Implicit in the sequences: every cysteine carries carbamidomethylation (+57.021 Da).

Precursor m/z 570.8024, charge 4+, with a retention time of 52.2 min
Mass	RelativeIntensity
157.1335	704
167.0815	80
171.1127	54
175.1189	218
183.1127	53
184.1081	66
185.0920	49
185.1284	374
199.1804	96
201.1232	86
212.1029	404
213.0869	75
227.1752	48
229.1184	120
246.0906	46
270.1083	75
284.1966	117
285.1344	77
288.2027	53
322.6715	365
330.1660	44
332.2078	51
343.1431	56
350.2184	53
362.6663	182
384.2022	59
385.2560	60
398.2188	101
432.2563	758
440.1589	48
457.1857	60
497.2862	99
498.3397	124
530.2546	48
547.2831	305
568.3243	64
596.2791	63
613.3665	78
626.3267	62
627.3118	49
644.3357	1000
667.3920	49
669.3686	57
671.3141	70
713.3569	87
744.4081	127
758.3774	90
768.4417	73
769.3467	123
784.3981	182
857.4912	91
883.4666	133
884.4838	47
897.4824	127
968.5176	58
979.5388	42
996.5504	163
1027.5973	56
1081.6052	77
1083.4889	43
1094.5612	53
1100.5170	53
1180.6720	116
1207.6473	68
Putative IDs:
1. ALLDTAVFHIVPNMNPDGSIR: 99%
Modified residues: none; Chemical formula: C101H162N28O30S; Calculated monoisotopic mass: 2279.1732 Da; Intensity explained: 72%; Protein match: Zinc carboxypeptidase (VSAL_II0079, B6EQ65); Species: Aliivibrio salmonicida; Order not shown by the fragments: A1-L2, L3-H9, P12-M14, G18-S19
Explained peaks:
175.1189 → y1
288.2027 → y2
432.2563 → y4
547.2831 → y5
644.3357 → y6
322.6715 → y6++
758.3774 → y7
1100.5170 → y10
185.1284 → b2
968.5176 → b9
1081.6052 → b10
1180.6720 → b11
530.2546 → y5-NH3
626.3267 → y6-H2O
627.3118 → y6-NH3
1083.4889 → y10-NH3
157.1335 → a2
171.1127 → AV internal
183.1127 → SI-H2O internal
184.1081 → PN-CO internal
185.0920 → PD-CO internal
199.1804 → LL-CO internal
201.1232 → SI internal
212.1029 → PN internal
213.0869 → PD internal
227.1752 → LL internal
229.1184 → LD internal
246.0906 → NM internal
270.1083 → PDG internal
285.1344 → FH internal
330.1660 → LDT internal
343.1431 → PNM internal
350.2184 → HIV internal
384.2022 → VFH internal
398.2188 → FHI internal
457.1857 → PNMN internal
497.2862 → VFHI internal

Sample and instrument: Organism of origin: Aliivibrio salmonicida LFI1238. The sample: strain: LFI1238; medium: minimal medium with 1% beta-chitin as sole carbon source; time: mid-exponential phase. Proteins were cut into peptides with trypsin. These are HCD spectra acquired on Q Exactive.